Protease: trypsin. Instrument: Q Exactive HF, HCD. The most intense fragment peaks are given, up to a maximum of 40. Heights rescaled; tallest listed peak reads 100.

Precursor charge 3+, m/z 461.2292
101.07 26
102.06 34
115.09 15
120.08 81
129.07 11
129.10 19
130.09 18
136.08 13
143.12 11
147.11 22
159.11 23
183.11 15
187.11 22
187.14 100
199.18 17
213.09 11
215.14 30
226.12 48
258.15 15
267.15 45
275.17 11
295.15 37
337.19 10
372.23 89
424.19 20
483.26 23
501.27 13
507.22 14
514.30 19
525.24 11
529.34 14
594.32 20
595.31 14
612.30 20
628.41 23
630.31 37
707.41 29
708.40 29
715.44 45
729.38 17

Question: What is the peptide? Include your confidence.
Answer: FFETQVEEPQK
Estimated probability: 99%
Also possible: none found

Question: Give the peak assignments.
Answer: 147.11 = y1, 275.17 = y2, 372.23 = y3, 501.27 = y4, 630.31 = y5, 729.38 = y6, 295.15 = b2, 424.19 = b3, 525.24 = b4, 129.10 = y1-H2O, 130.09 = y1-NH3, 258.15 = y2-NH3, 483.26 = y4-H2O, 612.30 = y5-H2O, 507.22 = b4-H2O, 267.15 = a2, 226.12 = int PQ, 101.07 = Q immonium, 102.06 = E immonium, 120.08 = F immonium

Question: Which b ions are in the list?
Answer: b2, b3 and b4.

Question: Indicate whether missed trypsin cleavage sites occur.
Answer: No site was missed.

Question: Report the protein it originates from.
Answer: Fetuin B (FETUB, F6RRV1), residues 262 to 272.